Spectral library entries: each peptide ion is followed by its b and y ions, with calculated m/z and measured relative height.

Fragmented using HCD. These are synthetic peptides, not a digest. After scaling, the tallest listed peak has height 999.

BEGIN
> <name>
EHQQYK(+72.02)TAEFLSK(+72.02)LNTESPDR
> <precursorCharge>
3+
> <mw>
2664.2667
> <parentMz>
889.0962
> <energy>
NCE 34
|| mass/charge || Intensity || annotation ||
|| 1331.6802 || 155 || y11 ||
|| 1218.5961 || 263 || y10 ||
|| 931.4479 || 290 || y8 ||
|| 886.4053 || 158 || b6 ||
|| 867.9203 || 150 || b13++ ||
|| 818.3639 || 357 || y7 ||
|| 804.3992 || 101 || y13++ ||
|| 704.3210 || 203 || y6 ||
|| 603.2733 || 150 || y5 ||
|| 474.2307 || 301 || y4 ||
|| 395.1674 || 151 || b3 ||
|| 387.1987 || 183 || y3 ||
|| 175.1190 || 999 || y1 ||
END

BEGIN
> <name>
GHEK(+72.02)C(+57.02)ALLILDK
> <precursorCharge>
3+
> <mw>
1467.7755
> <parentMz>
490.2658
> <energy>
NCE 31
|| mass/charge || Intensity || annotation ||
|| 785.5131 || 129 || y7 ||
|| 714.4760 || 438 || y6 ||
|| 684.2770 || 2 || b5 ||
|| 601.3920 || 974 || y5 ||
|| 524.2463 || 425 || b4 ||
|| 488.3079 || 796 || y4 ||
|| 375.2238 || 999 || y3 ||
|| 357.7416 || 13 || y6++ ||
|| 324.1302 || 167 || b3 ||
|| 301.1996 || 40 || y5++ ||
|| 262.6268 || 144 || b4++ ||
|| 262.1397 || 949 || y2 ||
|| 244.6576 || 16 || y4++ ||
|| 195.0876 || 208 || b2 ||
|| 147.1128 || 582 || y1 ||
END

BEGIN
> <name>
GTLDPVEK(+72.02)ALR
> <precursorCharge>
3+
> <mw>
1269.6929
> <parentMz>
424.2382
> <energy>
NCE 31
|| mass/charge || Intensity || annotation ||
|| 999.5469 || 9 || y8 ||
|| 983.5044 || 2 || b9 ||
|| 912.4673 || 14 || b8 ||
|| 884.5200 || 171 || y7 ||
|| 787.4672 || 83 || y6 ||
|| 712.3512 || 69 || b7 ||
|| 688.3988 || 999 || y5 ||
|| 607.3430 || 10 || y10++ ||
|| 583.3086 || 111 || b6 ||
|| 559.3562 || 585 || y4 ||
|| 556.8192 || 24 || y9++ ||
|| 500.2771 || 77 || y8++ ||
|| 492.2558 || 9 || b9++ ||
|| 484.2402 || 229 || b5 ||
|| 442.7636 || 594 || y7++ ||
|| 387.1874 || 160 || b4 ||
|| 359.2401 || 572 || y3 ||
|| 344.7030 || 10 || y5++ ||
|| 288.2030 || 536 || y2 ||
|| 280.1818 || 51 || y4++ ||
|| 180.1237 || 43 || y3++ ||
|| 175.1190 || 973 || y1 ||
END

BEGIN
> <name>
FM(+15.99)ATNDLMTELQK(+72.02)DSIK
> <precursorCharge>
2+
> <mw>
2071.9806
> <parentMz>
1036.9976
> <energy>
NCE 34
|| mass/charge || Intensity || annotation ||
|| 1778.8840 || 125 || y15 ||
|| 1707.8469 || 78 || y14 ||
|| 1606.7993 || 168 || y13 ||
|| 1492.7563 || 205 || y12 ||
|| 1377.7294 || 217 || y11 ||
|| 1264.6454 || 648 || y10 ||
|| 1133.6049 || 547 || y9 ||
|| 1032.5571 || 216 || y8 ||
|| 903.5146 || 507 || y7 ||
|| 790.4305 || 245 || y6 ||
|| 662.3719 || 498 || y5 ||
|| 467.1959 || 91 || b4 ||
|| 462.2558 || 278 || y4 ||
|| 366.1482 || 337 || b3 ||
|| 347.2289 || 231 || y3 ||
|| 295.1111 || 999 || b2 ||
|| 260.1969 || 106 || y2 ||
|| 147.1128 || 273 || y1 ||
END

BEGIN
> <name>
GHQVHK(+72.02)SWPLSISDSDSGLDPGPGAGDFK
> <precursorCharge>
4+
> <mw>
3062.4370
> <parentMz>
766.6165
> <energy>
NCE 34
|| mass/charge || Intensity || annotation ||
|| 1442.7539 || 24 || b12 ||
|| 1329.6698 || 35 || b11 ||
|| 1242.6378 || 76 || b10 ||
|| 1073.5262 || 27 || y11 ||
|| 1032.5010 || 372 || b8 ||
|| 995.9663 || 51 || b18++ ||
|| 967.9525 || 27 || y20++ ||
|| 967.4556 || 69 || b17++ ||
|| 960.4421 || 164 || y10 ||
|| 923.9396 || 35 || b16++ ||
|| 846.4217 || 565 || b7 ||
|| 845.4152 || 999 || y9 ||
|| 822.9101 || 44 || b14++ ||
|| 767.8364 || 28 || y16++ ||
|| 765.3966 || 30 || b13++ ||
|| 759.3896 || 132 || b6 ||
|| 748.3624 || 333 || y8 ||
|| 721.8806 || 25 || b12++ ||
|| 691.3409 || 304 || y7 ||
|| 665.3386 || 96 || b11++ ||
|| 621.8226 || 59 || b10++ ||
|| 594.2882 || 94 || y6 ||
|| 565.7775 || 78 || y12++ ||
|| 565.2805 || 77 || b9++ ||
|| 559.2736 || 64 || b5 ||
|| 537.2667 || 47 || y5 ||
|| 516.7542 || 79 || b8++ ||
|| 480.7247 || 47 || y10++ ||
|| 466.2296 || 110 || y4 ||
|| 423.7145 || 194 || b7++ ||
|| 423.2112 || 318 || y9++ ||
|| 422.2146 || 48 || b4 ||
|| 380.1985 || 57 || b6++ ||
|| 374.6848 || 26 || y8++ ||
|| 346.1741 || 184 || y7++ ||
|| 323.1462 || 48 || b3 ||
|| 294.1812 || 267 || y2 ||
|| 195.0876 || 73 || b2 ||
|| 147.1128 || 68 || y1 ||
END

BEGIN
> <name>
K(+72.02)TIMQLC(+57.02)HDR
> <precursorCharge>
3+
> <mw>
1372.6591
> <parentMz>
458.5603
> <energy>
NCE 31
|| mass/charge || Intensity || annotation ||
|| 674.3542 || 298 || b5 ||
|| 546.2956 || 234 || b4 ||
|| 427.2048 || 999 || y3 ||
|| 415.2551 || 484 || b3 ||
|| 394.2227 || 37 || b6++ ||
|| 337.6807 || 33 || b5++ ||
|| 302.1711 || 471 || b2 ||
|| 290.1459 || 316 || y2 ||
|| 214.1060 || 136 || y3++ ||
|| 175.1190 || 959 || y1 ||
END

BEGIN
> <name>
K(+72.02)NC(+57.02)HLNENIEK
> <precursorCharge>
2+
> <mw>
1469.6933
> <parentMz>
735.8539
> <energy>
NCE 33
|| mass/charge || Intensity || annotation ||
|| 996.5109 || 723 || y8 ||
|| 859.4520 || 584 || y7 ||
|| 746.3679 || 671 || y6 ||
|| 662.8011 || 250 || b10++ ||
|| 503.2824 || 358 || y4 ||
|| 389.2395 || 202 || y3 ||
|| 315.1663 || 620 || b2 ||
|| 276.1554 || 605 || y2 ||
|| 147.1128 || 999 || y1 ||
END